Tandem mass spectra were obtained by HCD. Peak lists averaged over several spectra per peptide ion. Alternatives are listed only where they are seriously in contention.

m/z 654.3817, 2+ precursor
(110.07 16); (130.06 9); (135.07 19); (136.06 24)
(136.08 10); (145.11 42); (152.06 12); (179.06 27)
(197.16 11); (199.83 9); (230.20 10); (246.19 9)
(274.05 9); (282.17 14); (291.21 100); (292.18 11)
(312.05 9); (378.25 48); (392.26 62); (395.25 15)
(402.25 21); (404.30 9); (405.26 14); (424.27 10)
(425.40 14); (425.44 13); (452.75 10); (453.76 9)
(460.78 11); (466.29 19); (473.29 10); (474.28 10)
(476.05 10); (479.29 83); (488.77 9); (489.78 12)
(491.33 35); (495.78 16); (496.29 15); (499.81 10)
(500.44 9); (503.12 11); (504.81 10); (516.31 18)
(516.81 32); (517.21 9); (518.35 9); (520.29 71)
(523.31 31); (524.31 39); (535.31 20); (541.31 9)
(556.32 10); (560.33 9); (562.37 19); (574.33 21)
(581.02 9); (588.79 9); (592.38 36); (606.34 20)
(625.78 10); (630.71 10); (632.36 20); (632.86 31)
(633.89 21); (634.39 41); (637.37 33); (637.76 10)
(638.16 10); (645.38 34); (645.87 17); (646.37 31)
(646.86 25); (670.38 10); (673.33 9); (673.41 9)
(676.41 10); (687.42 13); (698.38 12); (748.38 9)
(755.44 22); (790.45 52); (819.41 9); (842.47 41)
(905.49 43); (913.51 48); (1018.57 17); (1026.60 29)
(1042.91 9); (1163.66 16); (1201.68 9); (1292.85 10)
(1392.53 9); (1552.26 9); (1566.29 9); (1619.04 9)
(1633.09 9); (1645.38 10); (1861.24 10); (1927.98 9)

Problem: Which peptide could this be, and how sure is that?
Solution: [iTRAQ4plex]-HIASYITSK[iTRAQ4plex] [99%]

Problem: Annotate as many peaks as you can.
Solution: immonium H 110.07; immonium Y 136.08; intact tag 145.11; b1 282.17; y1 291.21; y2 378.25; b2 395.25; b3 466.29; y3 479.29; b4-H2O 535.31; y4 592.38; prec-H2O^2+ 645.38; prec-NH3^2+ 645.87; b5-H2O 698.38; y5 755.44; y6 842.47; y7 913.51; y8 1026.60

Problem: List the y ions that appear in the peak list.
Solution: y1, y2, y3, y4, y5, y6, y7 and y8.